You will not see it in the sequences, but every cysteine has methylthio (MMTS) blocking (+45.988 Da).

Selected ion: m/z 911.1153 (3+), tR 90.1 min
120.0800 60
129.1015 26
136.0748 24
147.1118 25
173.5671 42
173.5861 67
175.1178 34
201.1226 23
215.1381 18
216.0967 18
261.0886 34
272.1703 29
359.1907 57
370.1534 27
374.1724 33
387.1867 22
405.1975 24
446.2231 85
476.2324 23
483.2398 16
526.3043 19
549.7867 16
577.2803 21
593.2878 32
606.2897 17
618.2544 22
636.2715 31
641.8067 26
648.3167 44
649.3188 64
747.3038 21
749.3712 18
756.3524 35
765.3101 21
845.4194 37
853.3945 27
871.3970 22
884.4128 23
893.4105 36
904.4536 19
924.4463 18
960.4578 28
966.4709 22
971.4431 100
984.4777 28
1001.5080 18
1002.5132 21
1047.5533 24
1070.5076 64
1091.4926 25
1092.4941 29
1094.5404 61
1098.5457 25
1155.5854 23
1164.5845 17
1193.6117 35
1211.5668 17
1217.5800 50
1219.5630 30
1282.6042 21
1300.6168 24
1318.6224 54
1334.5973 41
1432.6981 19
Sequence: MTHIGETTLTGSALTFVSQYFSPDK [secure]
Mods: none
Monoisotopic mass: 2730.3211 Da
Precursor mass error: +1.1 ppm
Share of listed intensity explained: 44%
Backbone bonds with an ion: 15 of 24
Protein: Collagen alpha-6(VI) chain (Col6a6, Q8C6K9)
Species: Mus musculus
Precursor neutral mass: 2730.324 Da
Peak identities:
F immonium: 120.0800
y(1)-H2O: 129.1015
Y immonium: 136.0748
y(1): 147.1118
internal TL: 215.1381
internal SQ: 216.0967
y(3): 359.1907
b(3): 370.1534
y(4): 446.2231
b(4): 483.2398
y(5): 593.2878
b(12)-H2O 2+: 606.2897
b(13)-H2O 2+: 641.8067
y(6): 756.3524
b(8): 871.3970
y(7): 884.4128
b(9)-H2O: 966.4709
y(8): 971.4431
b(9): 984.4777
y(9): 1070.5076
b(12)-H2O: 1211.5668
y(10): 1217.5800
b(13)-H2O: 1282.6042
b(13): 1300.6168
y(11): 1318.6224

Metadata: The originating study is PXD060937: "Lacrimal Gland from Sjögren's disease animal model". The sample originates from Mus musculus. Recorded for this sample: material: lacrimal gland; strain: BALB/c; health: healthy control; time: 38 weeks of age; extract: urea lysate, S-Trap tryptic digest. Cleavage enzyme: trypsin. Spectra were recorded on Orbitrap Fusion ETD using HCD fragmentation.